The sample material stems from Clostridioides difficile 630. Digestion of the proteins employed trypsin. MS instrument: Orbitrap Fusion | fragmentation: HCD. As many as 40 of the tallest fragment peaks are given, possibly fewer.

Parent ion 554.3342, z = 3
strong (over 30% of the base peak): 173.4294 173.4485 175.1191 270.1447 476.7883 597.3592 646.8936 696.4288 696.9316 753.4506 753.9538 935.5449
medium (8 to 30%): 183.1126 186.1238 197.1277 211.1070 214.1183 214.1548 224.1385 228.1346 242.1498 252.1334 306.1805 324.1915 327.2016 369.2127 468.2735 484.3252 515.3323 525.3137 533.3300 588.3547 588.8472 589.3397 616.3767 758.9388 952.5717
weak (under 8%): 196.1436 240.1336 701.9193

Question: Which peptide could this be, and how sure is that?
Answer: [Acetyl]-LNVVQIPTNRPVIR - 85%

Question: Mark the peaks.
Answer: 175.1191 is y1, 186.1238 is internal-NV-CO, 197.1277 is internal-PV, 214.1183 is internal-NV, 228.1346 is internal-VQ, 242.1498 is a2, 252.1334 is b2-H2O, 270.1447 is b2, 327.2016 is internal-VVQ, 369.2127 is b3, 476.7883 is y8²⁺, 484.3252 is y4, 533.3300 is y9²⁺, 588.3547 is y10-H2O²⁺, 588.8472 is y10-NH3²⁺, 589.3397 is b10²⁺, 597.3592 is y10²⁺, 646.8936 is y11²⁺, 696.4288 is y12²⁺, 696.9316 is y12²⁺ isotope, 753.4506 is y13²⁺, 753.9538 is y13²⁺ isotope, 935.5449 is y8-NH3, 952.5717 is y8